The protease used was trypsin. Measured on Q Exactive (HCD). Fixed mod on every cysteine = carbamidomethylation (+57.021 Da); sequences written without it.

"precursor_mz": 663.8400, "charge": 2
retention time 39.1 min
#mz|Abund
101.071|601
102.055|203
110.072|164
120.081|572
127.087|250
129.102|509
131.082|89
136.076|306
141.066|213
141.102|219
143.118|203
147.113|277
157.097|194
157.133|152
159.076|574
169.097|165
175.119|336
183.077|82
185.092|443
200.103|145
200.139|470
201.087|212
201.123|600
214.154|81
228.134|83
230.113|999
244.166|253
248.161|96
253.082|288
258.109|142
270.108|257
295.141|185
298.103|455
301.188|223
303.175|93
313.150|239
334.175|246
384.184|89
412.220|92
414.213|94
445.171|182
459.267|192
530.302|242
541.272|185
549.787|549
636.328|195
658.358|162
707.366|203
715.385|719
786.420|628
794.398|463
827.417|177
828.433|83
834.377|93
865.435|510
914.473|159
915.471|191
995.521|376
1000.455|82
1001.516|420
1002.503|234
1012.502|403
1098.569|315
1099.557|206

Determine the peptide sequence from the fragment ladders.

The neutral mass of the precursor (m/z 663.8400, 2+) is 1325.665 Da.

Series: y; read from: C-terminus; start: water plus a proton (19.018):
y1 175.119: +156.101 = R
y2 303.175: +128.056 = Q
y? 459.267: +156.092 = perhaps R, or G + V (order unknown)
y? 530.302: +71.035 = A
y? 658.358: +128.056 = Q
y? 715.385: +57.027 = G
y? 786.420: +71.035 = A
y? 914.473: +128.053 = Q
y? 1001.516: +87.043 = S
y? 1098.569: +97.053 = P
Spacing between the final y ion and MH+: 228.10 = perhaps D + L/I, or E + V, or M + P, or N + N (order unknown)

So far the sequence reads <228.10>PSQAGQA<156.092>QR, with masses in place of the unread parts.

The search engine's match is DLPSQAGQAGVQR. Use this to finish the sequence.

Gap 228.10 -> DL (228.111)
Gap 156.092 -> GV (156.090)
Its calculated mass is 1325.669 Da, and the precursor gives 1325.665.

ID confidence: firm
Annotation: 101.071 = Imm-Q | 175.119 = y1 | 201.123 = a2 | 228.134 = internal AGV | 295.141 = internal PSQ-18 | 303.175 = y2 | 313.150 = internal PSQ | 459.267 = y4 | 530.302 = y5 | 541.272 = b5 | 549.787 = y11(2+) | 658.358 = y6 | 715.385 = y7 | 786.420 = y8 | 914.473 = y9 | 1001.516 = y10 | 1098.569 = y11